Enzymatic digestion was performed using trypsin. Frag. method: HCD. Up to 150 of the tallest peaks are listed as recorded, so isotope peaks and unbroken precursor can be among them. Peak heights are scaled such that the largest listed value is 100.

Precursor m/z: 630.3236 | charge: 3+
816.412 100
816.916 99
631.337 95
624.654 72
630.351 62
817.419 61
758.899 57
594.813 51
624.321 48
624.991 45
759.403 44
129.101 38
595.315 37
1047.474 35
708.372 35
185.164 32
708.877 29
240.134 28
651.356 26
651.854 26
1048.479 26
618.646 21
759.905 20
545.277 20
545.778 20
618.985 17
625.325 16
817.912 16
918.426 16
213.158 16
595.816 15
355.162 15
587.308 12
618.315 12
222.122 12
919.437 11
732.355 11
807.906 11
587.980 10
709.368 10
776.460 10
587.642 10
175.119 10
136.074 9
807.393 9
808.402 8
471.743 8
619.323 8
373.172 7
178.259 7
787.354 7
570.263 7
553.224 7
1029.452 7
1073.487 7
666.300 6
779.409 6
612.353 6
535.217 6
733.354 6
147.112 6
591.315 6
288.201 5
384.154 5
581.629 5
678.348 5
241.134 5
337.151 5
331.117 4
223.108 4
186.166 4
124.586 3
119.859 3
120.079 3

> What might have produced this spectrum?
1. EKDTNIVFYTSPYRR	0.99

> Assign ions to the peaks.
816.41 (y13++) | 816.92 (y13++ isotope) | 624.65 (prec-NH3+++) | 817.42 (y13++ 2nd isotope) | 758.90 (y12++) | 594.81 (y9++) | 624.32 (prec-H2O+++) | 624.99 (prec-NH3+++ isotope) | 759.40 (y12++ isotope) | 595.32 (y9++ isotope) | 708.37 (y11++) | 185.16 (internal-IV-CO) | 708.88 (y11++ isotope) | 240.13 (b2-H2O) | 651.36 (y10++) | 651.85 (y10++ isotope) | 759.91 (y12++ 2nd isotope) | 545.28 (y8++) | 545.78 (y8++ isotope) | 625.33 (prec-NH3+++ 2nd isotope) | 213.16 (internal-IV) | 595.82 (y9++ 2nd isotope) | 355.16 (b3-H2O) | 587.31 (y14+++) | 807.91 (y13-NH3++) | 587.98 (y14+++ 2nd isotope) | 587.64 (y14+++ isotope) | 175.12 (y1) | 136.07 (immonium Y) | 808.40 (y13-NH3++ isotope) | 471.74 (y7++) | 373.17 (b3) | 779.41 (y6) | 241.13 (b2-H2O isotope) | 186.17 (internal-IV-CO isotope) | 120.08 (immonium F)